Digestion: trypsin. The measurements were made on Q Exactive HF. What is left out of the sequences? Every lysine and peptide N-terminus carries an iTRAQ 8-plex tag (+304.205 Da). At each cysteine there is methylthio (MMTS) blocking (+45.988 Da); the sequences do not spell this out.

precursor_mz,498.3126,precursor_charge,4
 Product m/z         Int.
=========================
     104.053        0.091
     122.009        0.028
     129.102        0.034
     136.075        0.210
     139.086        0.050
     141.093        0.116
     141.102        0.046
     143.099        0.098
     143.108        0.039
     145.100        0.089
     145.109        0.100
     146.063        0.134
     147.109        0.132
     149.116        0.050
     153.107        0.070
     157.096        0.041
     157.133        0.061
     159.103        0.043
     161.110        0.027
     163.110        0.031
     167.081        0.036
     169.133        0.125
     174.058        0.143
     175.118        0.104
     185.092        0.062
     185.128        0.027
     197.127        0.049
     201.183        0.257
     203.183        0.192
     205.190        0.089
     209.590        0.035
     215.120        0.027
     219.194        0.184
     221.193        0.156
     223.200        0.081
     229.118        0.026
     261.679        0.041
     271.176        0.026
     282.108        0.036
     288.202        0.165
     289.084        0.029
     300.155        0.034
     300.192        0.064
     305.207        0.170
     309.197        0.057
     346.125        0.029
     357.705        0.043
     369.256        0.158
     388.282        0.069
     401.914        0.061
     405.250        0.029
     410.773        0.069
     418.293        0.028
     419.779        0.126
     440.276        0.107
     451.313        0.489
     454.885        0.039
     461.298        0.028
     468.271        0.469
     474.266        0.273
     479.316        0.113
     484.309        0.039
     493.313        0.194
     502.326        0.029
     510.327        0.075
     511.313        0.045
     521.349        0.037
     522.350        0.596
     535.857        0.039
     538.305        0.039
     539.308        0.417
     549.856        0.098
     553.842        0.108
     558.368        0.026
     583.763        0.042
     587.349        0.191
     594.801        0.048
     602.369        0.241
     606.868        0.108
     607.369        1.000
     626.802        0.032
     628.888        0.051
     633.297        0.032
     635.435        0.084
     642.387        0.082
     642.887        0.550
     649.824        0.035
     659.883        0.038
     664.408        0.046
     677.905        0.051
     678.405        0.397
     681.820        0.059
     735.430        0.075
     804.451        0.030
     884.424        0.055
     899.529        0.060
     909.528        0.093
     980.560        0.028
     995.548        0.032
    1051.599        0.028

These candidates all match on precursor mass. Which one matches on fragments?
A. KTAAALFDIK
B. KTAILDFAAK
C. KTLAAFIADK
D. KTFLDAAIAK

D - KTFLDAAIAK. Matching the b and y ions to the spectrum gives 3 for A, 5 for B, 3 for C and 11 for D.

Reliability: fairly confident, 90%
Peak identities: 261.679 (y2 2+); 300.155 (internal LDA); 369.256 (b1 2+); 410.773 (b2-H2O 2+); 419.779 (b2 2+); 451.313 (y1); 484.309 (b3-H2O 2+); 493.313 (b3 2+); 522.350 (y2); 549.856 (b4 2+); 607.369 (b5 2+); 635.435 (y3); 642.887 (b6 2+); 678.405 (b7 2+)